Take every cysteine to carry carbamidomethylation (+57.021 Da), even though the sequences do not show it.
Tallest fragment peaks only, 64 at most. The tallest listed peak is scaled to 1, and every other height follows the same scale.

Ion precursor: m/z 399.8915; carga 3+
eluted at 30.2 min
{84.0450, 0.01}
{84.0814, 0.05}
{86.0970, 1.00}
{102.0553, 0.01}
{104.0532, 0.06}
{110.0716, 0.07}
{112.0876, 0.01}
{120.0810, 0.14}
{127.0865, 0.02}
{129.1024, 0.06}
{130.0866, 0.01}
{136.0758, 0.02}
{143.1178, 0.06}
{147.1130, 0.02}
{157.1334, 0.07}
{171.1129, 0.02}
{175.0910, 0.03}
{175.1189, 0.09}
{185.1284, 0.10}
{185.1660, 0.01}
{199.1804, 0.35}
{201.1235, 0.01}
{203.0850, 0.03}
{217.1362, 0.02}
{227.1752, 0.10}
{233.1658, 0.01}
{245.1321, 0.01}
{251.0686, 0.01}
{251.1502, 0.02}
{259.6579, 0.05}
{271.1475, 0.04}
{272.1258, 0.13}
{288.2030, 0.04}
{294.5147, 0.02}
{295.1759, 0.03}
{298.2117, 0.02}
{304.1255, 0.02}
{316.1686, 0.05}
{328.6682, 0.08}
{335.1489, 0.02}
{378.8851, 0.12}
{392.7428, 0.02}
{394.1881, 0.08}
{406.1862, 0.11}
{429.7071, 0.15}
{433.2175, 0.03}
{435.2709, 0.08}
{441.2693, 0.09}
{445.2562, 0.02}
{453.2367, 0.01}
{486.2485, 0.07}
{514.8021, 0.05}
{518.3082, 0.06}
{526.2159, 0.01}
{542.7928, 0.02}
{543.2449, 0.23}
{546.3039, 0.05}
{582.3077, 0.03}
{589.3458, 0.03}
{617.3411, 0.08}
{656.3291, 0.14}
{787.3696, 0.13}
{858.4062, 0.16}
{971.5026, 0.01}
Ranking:
* IIIAMLHACR (prob. 0.99)
Modified residues: only the fixed ones; Molecular formula: C52H92N16O12S2; Calculated mass: 1196.6522 Da; Error: +0.4 ppm; Cleavages seen: 9 of 9; Observed mass: 1196.653 Da; Residues whose order the peaks leave open: none
Fragment matches:
  86.0970 L/I immonium
  104.0532 M immonium
  110.0716 H immonium
  112.0876 R-NH3 immonium
  157.1334 int IA-CO
  175.0910 int AM-CO
  175.1189 y1
  185.1284 int IA
  199.1804 a2
  203.0850 int AM
  217.1362 int ML-CO
  227.1752 b2
  245.1321 int ML
  251.1502 int LH
  272.1258 y4(2+)
  298.2117 int IIA
  316.1686 int IAM
  328.6682 y5(2+)
  335.1489 y2
  394.1881 y6(2+)
  406.1862 y3
  429.7071 y7(2+)
  486.2485 y8(2+)
  526.2159 y4-NH3
  542.7928 y9(2+)
  543.2449 y4
  656.3291 y5
  787.3696 y6
  858.4062 y7

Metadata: The sample was obtained from Pocillopora acuta. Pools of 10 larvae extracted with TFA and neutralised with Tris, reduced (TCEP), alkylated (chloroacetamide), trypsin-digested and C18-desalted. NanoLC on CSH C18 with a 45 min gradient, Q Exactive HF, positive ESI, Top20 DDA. Conditions of this sample: material: whole larvae (pool of 10); time: planula larva. The enzyme used for digestion was trypsin. For these measurements the instrument was Q Exactive HF and fragmentation was done by HCD.